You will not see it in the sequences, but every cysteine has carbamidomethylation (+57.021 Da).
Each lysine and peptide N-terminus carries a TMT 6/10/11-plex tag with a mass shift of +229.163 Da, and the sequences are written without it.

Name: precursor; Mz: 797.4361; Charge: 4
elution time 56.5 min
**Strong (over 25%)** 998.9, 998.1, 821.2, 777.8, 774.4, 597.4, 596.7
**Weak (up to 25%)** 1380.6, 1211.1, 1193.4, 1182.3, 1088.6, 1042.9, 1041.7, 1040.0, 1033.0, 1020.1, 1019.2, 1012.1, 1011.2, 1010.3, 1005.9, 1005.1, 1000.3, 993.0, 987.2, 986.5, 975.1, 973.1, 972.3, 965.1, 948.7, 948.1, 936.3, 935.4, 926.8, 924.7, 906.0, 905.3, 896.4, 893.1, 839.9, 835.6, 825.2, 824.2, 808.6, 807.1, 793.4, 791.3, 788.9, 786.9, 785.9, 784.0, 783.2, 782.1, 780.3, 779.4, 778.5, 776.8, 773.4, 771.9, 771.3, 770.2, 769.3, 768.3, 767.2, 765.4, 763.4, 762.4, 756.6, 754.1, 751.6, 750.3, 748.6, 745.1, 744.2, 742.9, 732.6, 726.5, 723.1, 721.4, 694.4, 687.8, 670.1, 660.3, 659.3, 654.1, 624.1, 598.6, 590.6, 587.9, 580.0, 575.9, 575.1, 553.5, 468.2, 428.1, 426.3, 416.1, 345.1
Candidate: DAPPLQAARPAPPEPAADSPLAGPLERPR, 99%
Elemental formula: C138[13C]4H229N40[15N]O42
Precursor mass error: +0.1 ppm
Intensity explained: 28%
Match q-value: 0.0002
Protein match: InaF motif containing 2 (Inafm2, A0A1L1STD6)
Measured neutral mass: 3185.715 Da
Ion assignments:
345.1: b(1)+
416.1: b(2)+
428.1: y(3)+
596.7: y(11)++
659.3: b(11)++
670.1: y(5)+
774.4: y(15)++
821.2: b(14)++
924.7: y(27)+++
998.1: b(18)++
1041.7: b(19)++

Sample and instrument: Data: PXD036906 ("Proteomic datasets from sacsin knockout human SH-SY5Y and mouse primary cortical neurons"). The sample under study is from Mus musculus. Enzyme used for proteolysis: trypsin. These are CID spectra. Fragment m/z values are accurate only to about 0.5.